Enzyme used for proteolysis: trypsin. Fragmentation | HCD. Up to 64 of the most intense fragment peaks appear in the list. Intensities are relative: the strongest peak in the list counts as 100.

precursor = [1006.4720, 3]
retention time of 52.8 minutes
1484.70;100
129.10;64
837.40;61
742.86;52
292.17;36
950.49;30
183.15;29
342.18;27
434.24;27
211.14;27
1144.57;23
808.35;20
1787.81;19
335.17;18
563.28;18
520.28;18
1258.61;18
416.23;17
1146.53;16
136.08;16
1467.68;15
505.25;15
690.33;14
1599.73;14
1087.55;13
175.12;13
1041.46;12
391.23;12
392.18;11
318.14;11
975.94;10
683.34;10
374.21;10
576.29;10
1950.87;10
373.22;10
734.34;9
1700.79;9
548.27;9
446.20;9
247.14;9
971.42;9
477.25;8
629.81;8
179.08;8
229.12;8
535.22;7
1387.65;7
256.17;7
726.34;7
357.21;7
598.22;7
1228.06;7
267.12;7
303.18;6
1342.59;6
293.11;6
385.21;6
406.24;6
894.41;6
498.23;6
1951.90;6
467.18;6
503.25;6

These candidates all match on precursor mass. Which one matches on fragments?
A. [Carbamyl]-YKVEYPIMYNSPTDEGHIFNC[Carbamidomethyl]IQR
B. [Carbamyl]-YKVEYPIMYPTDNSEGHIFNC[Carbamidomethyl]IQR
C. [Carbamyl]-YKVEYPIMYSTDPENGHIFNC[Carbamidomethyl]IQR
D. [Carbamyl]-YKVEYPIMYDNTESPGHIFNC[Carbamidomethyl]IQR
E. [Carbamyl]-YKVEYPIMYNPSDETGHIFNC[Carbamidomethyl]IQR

C fits best.

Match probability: 0.99
Ions assigned:
- y12, 1484.70
- y6, 837.40
- y12²⁺, 742.86
- y7, 950.49
- int(PI-CO), 183.15
- int(PIM), 342.18
- b3, 434.24
- int(PI), 211.14
- y9, 1144.57
- y15, 1787.81
- b2, 335.17
- b4, 563.28
- int(KVEY), 520.28
- y10, 1258.61
- b3-H2O, 416.23
- y19²⁺, 1146.53
- imm Y, 136.08
- y12-NH3, 1467.68
- int(YPIM), 505.25
- y5, 690.33
- y13, 1599.73
- y8, 1087.55
- y1, 175.12
- y17²⁺, 1041.46
- int(VEY), 392.18
- b2-NH3, 318.14
- y16²⁺, 975.94
- int(YPI), 374.21
- y4, 576.29
- y16, 1950.87
- y12-NH3²⁺, 734.34
- y14, 1700.79
- y10²⁺, 629.81
- a1, 179.08
- int(VE), 229.12
- int(PENGH), 535.22
- y11, 1387.65
- b5, 726.34
- int(KVE), 357.21
- y20²⁺, 1228.06
- y2, 303.18
- int(EY), 293.11
- a3, 406.24
- y15²⁺, 894.41
- int(YSTD), 467.18
- int(EYPI), 503.25